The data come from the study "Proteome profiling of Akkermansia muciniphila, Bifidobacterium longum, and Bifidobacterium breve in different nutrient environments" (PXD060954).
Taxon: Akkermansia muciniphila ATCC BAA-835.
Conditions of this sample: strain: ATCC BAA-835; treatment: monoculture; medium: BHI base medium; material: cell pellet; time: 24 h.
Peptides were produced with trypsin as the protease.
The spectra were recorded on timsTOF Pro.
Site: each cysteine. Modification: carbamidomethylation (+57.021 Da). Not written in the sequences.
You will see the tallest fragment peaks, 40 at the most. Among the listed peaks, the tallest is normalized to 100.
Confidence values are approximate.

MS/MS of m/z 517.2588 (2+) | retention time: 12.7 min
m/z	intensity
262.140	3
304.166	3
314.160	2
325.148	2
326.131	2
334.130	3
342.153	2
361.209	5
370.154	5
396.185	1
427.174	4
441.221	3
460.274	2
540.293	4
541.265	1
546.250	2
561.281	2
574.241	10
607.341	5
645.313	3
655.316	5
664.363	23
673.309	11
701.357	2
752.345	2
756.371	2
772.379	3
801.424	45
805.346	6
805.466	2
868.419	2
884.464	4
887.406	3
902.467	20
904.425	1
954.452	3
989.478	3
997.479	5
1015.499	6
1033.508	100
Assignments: 262.140 y2 +DK; 361.209 y3 +V; 460.274 y4 +V; 607.341 y5 +F; 664.363 y6 +G; 801.424 y7 +H; 902.467 y8 +T; 370.154 b3 +MTH; 427.174 b4 +G; 574.241 b5 +F; 673.309 b6 +V; 772.379 b7 +V; 887.406 b8 +D; 884.464 y8-H2O; 342.153 a3; 546.250 a5; 645.313 a6; 1033.508 parent; 304.166 GFV internal; 441.221 HGFV internal
Match: MTHGFVVDK
ID confidence: 99%
Theoretical neutral mass: 1032.5063 Da | Error: -3.1 ppm | Matched intensity: 81% | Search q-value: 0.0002 | Protein match: Isoleucine--tRNA ligase (ileS, B2UM84) | Taxon: Akkermansia muciniphila | Order not fixed by the main ion series: none